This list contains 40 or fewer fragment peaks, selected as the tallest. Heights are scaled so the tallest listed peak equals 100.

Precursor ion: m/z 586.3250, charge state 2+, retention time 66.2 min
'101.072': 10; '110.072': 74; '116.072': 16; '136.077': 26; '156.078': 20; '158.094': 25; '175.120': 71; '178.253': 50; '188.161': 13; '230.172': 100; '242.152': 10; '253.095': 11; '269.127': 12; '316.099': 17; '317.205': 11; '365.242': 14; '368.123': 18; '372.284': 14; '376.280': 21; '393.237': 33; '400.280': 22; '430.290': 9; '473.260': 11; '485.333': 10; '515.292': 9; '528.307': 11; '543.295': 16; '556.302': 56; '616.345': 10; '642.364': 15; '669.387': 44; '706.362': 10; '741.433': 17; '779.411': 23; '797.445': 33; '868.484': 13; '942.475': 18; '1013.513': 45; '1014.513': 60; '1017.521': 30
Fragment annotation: 101.07 [imm(Q)] | 136.08 [imm(Y)] | 158.09 [y1-NH3] | 175.12 [y1] | 230.17 [intact tag] | 365.24 [a1] | 393.24 [b1] | 528.31 [a2] | 556.30 [b2] | 616.35 [y5] | 669.39 [b3] | 779.41 [y6] | 797.45 [b4] | 868.48 [b5]
Interpretation: (tmt)-YYIQAER
Confidence: 99%
Not ruled out: n/a
Mods: a TMT 6/10/11-plex tag on the N-terminus
Precursor mass error: +10.1 ppm
Backbone bonds with an ion: 6 of 6
Protein match: Peptidase M24 (Dhaf_4587, B8FWU0)
Residues: 70-76
Taxon: Desulfitobacterium hafniense
Neutral mass: 1170.635 Da

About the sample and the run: The sample comes from Desulfitobacterium hafniense DCB-2. Sample details: strain: DCB-2; material: cells; extract: OFF-Gel peptide fraction; fraction: 05. Enzymatic digestion was performed using trypsin. Measured on Orbitrap Fusion Lumos (HCD).